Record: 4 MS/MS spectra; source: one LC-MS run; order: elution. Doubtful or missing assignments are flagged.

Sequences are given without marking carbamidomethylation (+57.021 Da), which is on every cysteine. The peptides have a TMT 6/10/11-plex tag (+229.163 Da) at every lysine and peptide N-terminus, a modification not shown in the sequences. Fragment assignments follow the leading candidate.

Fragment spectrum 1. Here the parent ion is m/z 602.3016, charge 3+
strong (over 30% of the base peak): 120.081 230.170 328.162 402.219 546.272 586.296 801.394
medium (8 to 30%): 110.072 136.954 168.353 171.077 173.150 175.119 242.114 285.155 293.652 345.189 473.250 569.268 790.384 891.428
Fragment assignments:
m/z 120.081: Imm-F
m/z 171.077: internal-P[Oxidation]G
m/z 175.119: y1
m/z 230.170: whole tag
m/z 242.114: internal-SGP
m/z 293.652: y6^2
m/z 328.162: y3-17
m/z 345.189: y3
m/z 402.219: b2
m/z 473.250: y5
m/z 546.272: b4
m/z 569.268: y6-17
m/z 586.296: y6
m/z 790.384: y8
m/z 801.394: b7
m/z 891.428: y9
Suggested sequence: GDSGPTGLTGFP[Oxidation]GAP[Oxidation]GR
Assignment confidence: more likely than not, 75%
Next best: something unlisted [less likely, 25%]

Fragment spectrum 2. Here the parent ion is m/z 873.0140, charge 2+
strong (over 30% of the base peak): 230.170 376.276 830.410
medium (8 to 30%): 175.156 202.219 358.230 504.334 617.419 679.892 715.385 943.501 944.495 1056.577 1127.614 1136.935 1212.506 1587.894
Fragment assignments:
m/z 230.170: whole tag
m/z 358.230: b1
m/z 376.276: y1
m/z 504.334: y2
m/z 617.419: y3
m/z 715.385: b4
m/z 830.410: b5
m/z 943.501: b6
m/z 1056.577: b7
m/z 1127.614: b8
Suggested sequence: QLEDDLLALQK picked at isotope +1
Assignment confidence: almost certain, 99%
Next best: none
Mods: only the fixed ones | Calculated monoisotopic mass: 1743.0184 Da | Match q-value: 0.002

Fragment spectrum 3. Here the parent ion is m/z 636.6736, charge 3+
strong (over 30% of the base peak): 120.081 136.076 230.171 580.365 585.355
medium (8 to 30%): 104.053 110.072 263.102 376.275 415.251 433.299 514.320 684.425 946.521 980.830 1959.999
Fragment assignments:
m/z 104.053: Imm-M
m/z 120.081: Imm-F
m/z 136.076: Imm-Y
m/z 230.171: whole tag
m/z 263.102: internal-FD
m/z 376.275: y1
m/z 415.251: b2
m/z 433.299: y2
m/z 514.320: b3
m/z 580.365: y3
m/z 585.355: b4
m/z 684.425: b5
m/z 946.521: b7
Suggested sequence: NAVAVFDMSYFGK picked at isotope +1
Assignment confidence: almost certain, 99%
Next best: none
Mods: only the fixed ones | Calculated monoisotopic mass: 1906.0065 Da | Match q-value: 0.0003

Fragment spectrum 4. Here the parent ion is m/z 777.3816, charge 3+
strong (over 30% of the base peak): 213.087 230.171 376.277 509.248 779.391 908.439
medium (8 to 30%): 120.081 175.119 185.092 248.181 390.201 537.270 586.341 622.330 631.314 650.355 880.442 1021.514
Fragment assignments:
m/z 120.081: Imm-F
m/z 175.119: y1
m/z 185.092: internal-PD-28
m/z 213.087: internal-PD
m/z 230.171: whole tag
m/z 390.201: b1
m/z 509.248: y4
m/z 537.270: b2
m/z 622.330: y5
m/z 650.355: b3
m/z 779.391: b4
m/z 880.442: a5
m/z 908.439: b5
m/z 1021.514: b6
Suggested sequence: CFIEEIPDETMIIGNYR picked at isotope +1
Assignment confidence: almost certain, 99%
Next best: none
Mods: only the fixed ones | Calculated monoisotopic mass: 2328.1333 Da | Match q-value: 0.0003

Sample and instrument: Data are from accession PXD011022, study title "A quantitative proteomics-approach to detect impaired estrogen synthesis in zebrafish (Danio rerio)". The sample was prepared from Danio rerio. Proteolytic enzyme: trypsin. Data acquired on Q Exactive.